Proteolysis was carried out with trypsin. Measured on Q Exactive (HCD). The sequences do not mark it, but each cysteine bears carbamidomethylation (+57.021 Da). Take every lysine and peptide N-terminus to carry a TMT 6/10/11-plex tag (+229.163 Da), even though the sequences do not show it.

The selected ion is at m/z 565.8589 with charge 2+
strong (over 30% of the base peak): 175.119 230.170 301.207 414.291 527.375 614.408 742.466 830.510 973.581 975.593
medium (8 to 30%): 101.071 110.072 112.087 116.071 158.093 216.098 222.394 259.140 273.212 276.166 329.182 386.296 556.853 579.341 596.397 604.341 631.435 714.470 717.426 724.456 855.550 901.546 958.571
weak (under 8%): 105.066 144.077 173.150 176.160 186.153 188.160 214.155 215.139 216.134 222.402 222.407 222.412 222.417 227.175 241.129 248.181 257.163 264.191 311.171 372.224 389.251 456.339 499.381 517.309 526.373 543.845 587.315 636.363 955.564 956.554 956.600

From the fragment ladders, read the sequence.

The 2+ precursor at m/z 565.8589 corresponds to a neutral mass of 1129.703 Da.

y series | from C-terminus | start H2O + H+ (19.018):
y1 175.119: +156.101 = R
y2 276.166: +101.047 = T
y3 389.251: +113.085 = L/I
y4 517.309: +128.058 = Q
y5 604.341: +87.032 = S
y6 717.426: +113.085 = L/I
y7 830.510: +113.084 = L/I
From the last y ion up to MH+: 300.20 = A with the terminal +229.16

b series, N-terminal residue first, counted from a proton (1.007):
b1 301.207: +300.200 = A with the terminal +229.16
b2 414.291: +113.084 = L/I
b3 527.375: +113.084 = L/I
b4 614.408: +87.033 = S
b5 742.466: +128.058 = Q
b6 855.550: +113.084 = L/I
b7 956.600: +101.050 = T
How far from the last b ion to MH+ minus water? 156.10 = R

Answer: the peptide is ALISQLTR, with calculated mass 1129.702 Da. The ladders do not distinguish L from I.

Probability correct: 0.99
Fragment annotation: y1 = 175.119, tag ion = 230.170, b2 = 414.291, b5 = 742.466, b3 = 527.375, b1 = 301.207, b4 = 614.408, y7 = 830.510, y1-NH3 = 158.093, y6 = 717.426, a1 = 273.212, y2-NH3 = 259.140, b5-H2O = 724.456, y5 = 604.341, b4-H2O = 596.397, SQ internal = 216.098, b6 = 855.550, Q immonium = 101.071, a5 = 714.470, R-NH3 immonium = 112.087, ISQ internal = 329.182, a2 = 386.296, y2 = 276.166, precursor-H2O 2+ = 556.853, y3-NH3 = 372.224, LI internal = 227.175, a3 = 499.381, y3 = 389.251, LT internal = 215.139, b7 = 956.600, y4 = 517.309, ISQ-H2O internal = 311.171, y5-NH3 = 587.315